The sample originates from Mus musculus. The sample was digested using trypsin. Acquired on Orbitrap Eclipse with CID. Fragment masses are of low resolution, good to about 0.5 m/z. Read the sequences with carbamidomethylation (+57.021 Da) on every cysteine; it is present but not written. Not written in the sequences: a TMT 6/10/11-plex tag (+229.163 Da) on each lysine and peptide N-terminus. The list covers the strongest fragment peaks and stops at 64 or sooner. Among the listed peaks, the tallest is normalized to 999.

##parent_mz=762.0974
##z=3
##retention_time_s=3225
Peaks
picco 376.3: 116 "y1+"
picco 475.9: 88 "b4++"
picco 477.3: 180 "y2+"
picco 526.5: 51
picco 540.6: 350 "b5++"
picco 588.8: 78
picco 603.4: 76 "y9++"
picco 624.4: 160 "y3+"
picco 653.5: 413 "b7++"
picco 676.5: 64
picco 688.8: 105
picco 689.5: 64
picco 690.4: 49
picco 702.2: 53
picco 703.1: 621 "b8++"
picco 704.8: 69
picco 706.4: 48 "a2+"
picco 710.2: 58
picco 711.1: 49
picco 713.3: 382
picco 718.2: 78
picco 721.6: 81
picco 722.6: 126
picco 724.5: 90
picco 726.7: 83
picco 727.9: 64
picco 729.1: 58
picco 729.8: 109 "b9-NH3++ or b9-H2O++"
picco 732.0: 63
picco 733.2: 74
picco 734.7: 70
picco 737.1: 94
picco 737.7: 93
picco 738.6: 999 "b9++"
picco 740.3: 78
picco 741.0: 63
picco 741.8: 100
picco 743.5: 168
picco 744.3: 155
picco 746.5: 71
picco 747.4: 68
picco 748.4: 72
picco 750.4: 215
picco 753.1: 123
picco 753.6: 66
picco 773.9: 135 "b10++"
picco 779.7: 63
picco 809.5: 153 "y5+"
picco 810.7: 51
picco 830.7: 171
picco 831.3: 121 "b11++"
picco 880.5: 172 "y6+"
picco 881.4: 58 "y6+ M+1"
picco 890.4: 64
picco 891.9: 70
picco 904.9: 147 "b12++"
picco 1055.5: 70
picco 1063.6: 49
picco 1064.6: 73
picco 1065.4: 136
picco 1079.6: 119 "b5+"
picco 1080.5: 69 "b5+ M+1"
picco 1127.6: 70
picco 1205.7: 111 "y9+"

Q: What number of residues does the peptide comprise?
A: 14 residues.

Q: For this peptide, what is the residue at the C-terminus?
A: Lysine (K).

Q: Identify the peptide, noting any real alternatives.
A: KFSEEPEVAANFTK 0.99

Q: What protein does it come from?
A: Nucleolar protein 56 (Nop56, Q9D6Z1), residues 552 to 565.

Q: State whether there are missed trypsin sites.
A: 1 in total, after K1.

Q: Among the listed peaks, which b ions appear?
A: b4, b5, b7, b8, b9, b10, b11 and b12.

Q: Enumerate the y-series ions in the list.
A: y1, y2, y3, y5, y6 and y9.